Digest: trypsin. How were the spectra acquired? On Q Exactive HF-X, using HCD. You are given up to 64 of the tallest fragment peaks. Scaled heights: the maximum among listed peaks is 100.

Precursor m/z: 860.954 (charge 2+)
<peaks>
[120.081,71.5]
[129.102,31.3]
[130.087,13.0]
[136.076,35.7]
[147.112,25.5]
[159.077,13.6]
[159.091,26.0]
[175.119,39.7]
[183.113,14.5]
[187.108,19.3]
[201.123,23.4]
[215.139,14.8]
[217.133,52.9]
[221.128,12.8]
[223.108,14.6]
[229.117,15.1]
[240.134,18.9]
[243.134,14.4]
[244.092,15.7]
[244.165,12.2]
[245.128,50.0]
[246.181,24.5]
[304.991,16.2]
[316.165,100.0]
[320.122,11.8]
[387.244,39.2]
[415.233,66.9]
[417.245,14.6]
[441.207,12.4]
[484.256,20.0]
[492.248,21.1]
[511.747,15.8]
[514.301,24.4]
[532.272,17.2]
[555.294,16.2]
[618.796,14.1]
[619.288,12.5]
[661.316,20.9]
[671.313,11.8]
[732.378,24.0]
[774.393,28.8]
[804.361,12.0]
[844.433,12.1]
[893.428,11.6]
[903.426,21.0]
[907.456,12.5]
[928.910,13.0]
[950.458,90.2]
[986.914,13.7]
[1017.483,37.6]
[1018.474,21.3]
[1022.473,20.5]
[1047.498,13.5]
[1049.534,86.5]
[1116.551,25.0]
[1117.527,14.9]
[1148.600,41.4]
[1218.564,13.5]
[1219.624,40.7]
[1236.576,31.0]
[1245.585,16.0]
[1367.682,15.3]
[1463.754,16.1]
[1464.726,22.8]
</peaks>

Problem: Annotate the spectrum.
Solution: 147.112 (y1+) | 246.181 (y2+) | 492.248 (y4+) | 893.428 (y8+) | 950.458 (y9+) | 1049.534 (y10+) | 1148.600 (y11+) | 1219.624 (y12+) | 1463.754 (y14+) | 732.378 (y14++) | 159.077 (b2+) | 129.102 (y1-H2O+) | 130.087 (y1-NH3+) | 240.134 (b3-H2O+) | 484.256 (b5-H2O+) | 555.294 (b6-H2O+) | 316.165 (internal PFA) | 415.233 (internal VPFA) | 514.301 (internal PFAVV) | 120.081 (imm(F))

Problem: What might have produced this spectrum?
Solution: ASVPFAVVGSNTVMDVK
Assignment confidence: 0.99
Other candidates: nothing close